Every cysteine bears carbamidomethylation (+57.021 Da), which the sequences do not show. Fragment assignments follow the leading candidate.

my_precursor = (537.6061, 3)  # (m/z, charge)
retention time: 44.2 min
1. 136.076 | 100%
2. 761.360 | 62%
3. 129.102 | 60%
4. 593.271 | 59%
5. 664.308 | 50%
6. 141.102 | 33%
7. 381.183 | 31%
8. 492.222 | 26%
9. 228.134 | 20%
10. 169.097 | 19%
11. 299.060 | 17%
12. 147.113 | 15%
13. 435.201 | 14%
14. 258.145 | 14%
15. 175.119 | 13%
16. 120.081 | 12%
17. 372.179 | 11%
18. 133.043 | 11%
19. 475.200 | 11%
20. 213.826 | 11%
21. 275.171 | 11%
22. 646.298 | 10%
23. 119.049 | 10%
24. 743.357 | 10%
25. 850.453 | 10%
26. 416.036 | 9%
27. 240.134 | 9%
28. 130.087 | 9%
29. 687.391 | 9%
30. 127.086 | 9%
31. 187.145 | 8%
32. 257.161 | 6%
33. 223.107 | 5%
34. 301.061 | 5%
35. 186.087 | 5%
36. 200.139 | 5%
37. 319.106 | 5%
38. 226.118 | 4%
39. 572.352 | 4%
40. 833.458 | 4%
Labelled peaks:
147.113,y(1) +K
275.171,y(2) +Q
435.201,y(3) +C
492.222,y(4) +G
593.271,y(5) +T
664.308,y(6) +A
761.360,y(7) +P
381.183,y(7) 2+
687.391,b(6)
850.453,b(7) +Y
129.102,y(1)-H2O
130.087,y(1)-NH3
257.161,y(2)-H2O
258.145,y(2)-NH3
475.200,y(4)-NH3
646.298,y(6)-H2O
372.179,y(7)-H2O 2+
141.102,internal-PA-CO
169.097,internal-PA
200.139,internal-LN-CO
228.134,internal-LN
319.106,internal-TGC
133.043,imm(C(cam))
136.076,imm(Y)
Potential peptides:
- MKLNISYPATGCQK (99%)
Modified residues: only the fixed ones | Calculated monoisotopic mass: 1609.7956 Da | Share of listed intensity explained: 82% | Bonds covered: 8 of 13 | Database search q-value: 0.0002 | Species: Dreissena polymorpha | Measured neutral mass: 1609.796 Da | Residues the ladder does not order: M1-S6

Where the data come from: The biological source of the sample is Dreissena polymorpha. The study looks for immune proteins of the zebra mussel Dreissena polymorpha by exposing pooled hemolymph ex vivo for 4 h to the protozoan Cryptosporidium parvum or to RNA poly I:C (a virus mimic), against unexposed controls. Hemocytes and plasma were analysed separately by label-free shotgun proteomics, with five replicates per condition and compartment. Digestion was done with trypsin. The instrument in this experiment was Q Exactive HF.